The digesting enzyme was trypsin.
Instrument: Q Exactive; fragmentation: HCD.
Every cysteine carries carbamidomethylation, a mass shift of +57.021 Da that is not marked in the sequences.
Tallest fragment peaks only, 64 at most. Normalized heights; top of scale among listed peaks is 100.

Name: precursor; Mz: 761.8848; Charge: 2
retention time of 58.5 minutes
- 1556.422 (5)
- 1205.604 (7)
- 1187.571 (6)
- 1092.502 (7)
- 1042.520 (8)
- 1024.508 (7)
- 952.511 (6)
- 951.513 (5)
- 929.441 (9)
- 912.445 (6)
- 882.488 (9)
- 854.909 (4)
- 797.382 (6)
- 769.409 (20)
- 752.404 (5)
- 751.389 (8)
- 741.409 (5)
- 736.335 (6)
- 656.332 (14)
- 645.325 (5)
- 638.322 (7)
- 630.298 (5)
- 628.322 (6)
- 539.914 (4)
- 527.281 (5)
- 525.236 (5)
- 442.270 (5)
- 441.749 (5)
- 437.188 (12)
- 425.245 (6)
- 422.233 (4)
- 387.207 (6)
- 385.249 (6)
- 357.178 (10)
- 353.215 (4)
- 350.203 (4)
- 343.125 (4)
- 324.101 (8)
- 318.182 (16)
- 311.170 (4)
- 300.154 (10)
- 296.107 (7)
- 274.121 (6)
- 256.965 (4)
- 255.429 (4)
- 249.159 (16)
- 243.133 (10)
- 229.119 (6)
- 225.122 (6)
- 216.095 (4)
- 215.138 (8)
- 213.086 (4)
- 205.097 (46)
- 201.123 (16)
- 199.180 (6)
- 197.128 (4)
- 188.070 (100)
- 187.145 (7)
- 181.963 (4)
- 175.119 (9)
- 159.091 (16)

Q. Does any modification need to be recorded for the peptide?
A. No reportable modification.

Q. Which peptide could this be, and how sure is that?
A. LEGIGGEILCYIW
Assignment confidence: confident
Alternatives: none

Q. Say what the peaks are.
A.
imm(W) 159.091
y1 205.097
a2 215.138
b2-H2O 225.122
b2 243.133
b3 300.154
y2 318.182
internal-EGIG 357.178
internal-ILC 387.207
b6 527.281
b7-H2O 638.322
b7 656.332
a8 741.409
b8-H2O 751.389
b8 769.409
b9 882.488
b10-H2O 1024.508
b10 1042.520
y9-H2O 1092.502
b11-H2O 1187.571
b11 1205.604

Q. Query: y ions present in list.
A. y1 and y2.

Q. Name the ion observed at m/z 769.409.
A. The peak at m/z 769.409 is the ion b8, which here means the first 8 residues (LEGIGGEI), charge 1+.